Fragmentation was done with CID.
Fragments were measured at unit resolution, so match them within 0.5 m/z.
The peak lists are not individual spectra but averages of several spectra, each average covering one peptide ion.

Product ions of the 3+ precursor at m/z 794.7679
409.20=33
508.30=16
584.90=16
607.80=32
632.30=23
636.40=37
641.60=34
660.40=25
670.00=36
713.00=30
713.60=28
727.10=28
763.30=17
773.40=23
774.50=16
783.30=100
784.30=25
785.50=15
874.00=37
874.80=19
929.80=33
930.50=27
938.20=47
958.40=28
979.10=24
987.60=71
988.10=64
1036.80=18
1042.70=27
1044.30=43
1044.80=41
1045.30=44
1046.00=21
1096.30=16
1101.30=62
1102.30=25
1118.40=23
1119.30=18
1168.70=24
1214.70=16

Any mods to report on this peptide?
Yes, the following: oxidation on M21.

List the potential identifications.
GKLPPGPTPLPIIGNFFQVDM[Oxidation]K (firm, 99%)

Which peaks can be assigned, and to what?
y6 783.30, b19^2 987.60, y9 1101.30, b18^2 938.20, b20^2 1045.30, y8 1044.30, y5 636.40, b17^2 874.00, b14^2 670.00, b13^2 641.60, y3 409.20, y10^2 607.80, y12^2 713.00, b10 958.40, b15^2 727.10, y19^2 1042.70, y7 930.50, y9 iso1 1102.30, y6 iso1 784.30, b12 1168.70, b21^2 1118.40, b13-18^2 632.30, y10 1214.70, y4 508.30, b12^2 584.90

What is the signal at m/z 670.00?
At m/z 670.00: b14^2, corresponding to the first 14 residues (GKLPPGPTPLPIIG), charge 2+.

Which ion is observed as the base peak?
The m/z 783.30 peak is y6, meaning the last 6 residues (FQVDMK), charge 1+.

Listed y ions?
y3, y4, y5, y6, y7, y8, y9, y10, y12 and y19.

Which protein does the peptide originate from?
Cytochrome P450 2C13, male-specific (Cyp2c13, P20814), residues 27 to 48.